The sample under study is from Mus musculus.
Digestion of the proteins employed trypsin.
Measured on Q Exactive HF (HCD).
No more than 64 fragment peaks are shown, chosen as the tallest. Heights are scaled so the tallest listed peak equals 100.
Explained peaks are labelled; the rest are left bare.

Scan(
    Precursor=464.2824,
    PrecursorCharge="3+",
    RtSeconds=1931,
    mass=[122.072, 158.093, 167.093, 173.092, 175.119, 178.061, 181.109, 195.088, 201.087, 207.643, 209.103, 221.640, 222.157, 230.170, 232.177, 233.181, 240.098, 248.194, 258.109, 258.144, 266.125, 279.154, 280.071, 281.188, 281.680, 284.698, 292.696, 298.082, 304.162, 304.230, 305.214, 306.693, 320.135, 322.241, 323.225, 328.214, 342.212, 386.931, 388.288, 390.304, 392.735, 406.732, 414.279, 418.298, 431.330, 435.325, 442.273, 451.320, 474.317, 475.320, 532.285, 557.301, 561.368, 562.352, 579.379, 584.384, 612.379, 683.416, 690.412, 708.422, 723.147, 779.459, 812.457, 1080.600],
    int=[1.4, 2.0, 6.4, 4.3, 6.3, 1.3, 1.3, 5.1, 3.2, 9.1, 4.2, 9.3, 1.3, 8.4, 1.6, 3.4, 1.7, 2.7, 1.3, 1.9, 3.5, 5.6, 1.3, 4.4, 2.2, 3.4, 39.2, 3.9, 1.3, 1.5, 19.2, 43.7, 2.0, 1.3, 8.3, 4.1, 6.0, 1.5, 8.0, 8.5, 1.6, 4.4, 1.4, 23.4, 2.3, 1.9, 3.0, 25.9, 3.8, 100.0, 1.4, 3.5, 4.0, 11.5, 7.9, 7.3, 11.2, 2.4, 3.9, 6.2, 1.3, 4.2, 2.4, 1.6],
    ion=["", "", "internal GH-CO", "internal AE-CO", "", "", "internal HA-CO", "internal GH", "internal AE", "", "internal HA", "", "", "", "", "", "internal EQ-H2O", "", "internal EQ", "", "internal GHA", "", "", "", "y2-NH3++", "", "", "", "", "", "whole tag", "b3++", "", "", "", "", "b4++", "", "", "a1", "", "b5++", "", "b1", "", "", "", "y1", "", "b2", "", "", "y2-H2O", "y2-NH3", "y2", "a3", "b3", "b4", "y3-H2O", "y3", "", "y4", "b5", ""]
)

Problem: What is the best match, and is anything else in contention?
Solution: [TMTpro]-LGHAEQK[TMTpro], probability 0.99